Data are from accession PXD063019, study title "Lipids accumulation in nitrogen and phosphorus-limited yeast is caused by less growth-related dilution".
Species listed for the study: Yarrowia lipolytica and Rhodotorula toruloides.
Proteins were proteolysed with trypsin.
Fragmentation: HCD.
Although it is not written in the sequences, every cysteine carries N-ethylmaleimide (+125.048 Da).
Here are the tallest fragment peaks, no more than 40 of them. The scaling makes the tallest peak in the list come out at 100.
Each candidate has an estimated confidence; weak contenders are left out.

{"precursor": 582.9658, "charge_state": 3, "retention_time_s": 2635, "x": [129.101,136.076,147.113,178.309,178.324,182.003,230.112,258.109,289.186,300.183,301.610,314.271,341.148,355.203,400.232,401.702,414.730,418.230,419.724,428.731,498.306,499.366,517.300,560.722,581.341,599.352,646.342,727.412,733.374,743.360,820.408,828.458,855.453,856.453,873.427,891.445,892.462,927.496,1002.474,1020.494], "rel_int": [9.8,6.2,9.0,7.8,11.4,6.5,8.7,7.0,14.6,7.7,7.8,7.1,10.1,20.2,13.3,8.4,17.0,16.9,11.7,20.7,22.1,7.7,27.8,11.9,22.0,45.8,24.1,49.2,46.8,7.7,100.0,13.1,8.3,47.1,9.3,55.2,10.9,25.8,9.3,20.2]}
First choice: LRDLTQEASSEVEAAK
P(correct): 99%
Modified residues: none
Theoretical neutral mass: 1745.8796 Da
Share of listed intensity explained: 83%
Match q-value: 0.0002
What each peak is:
  129.10 y1-H2O+
  147.11 y1+
  230.11 int(TQ)
  258.11 int(QE)
  289.19 y3+
  300.18 b5++
  355.20 b6-H2O++
  401.70 y8-H2O++
  418.23 y4+
  419.72 b7-H2O++
  428.73 b7++
  498.31 b4+
  517.30 y5+
  581.34 b5-H2O+
  599.35 b5+
  646.34 y6+
  727.41 b6+
  733.37 y7+
  820.41 y8+
  828.46 a7+
  856.45 b7+
  873.43 y9-H2O+
  891.45 y9+
  927.50 b8+
  1002.47 y10-H2O+
  1020.49 y10+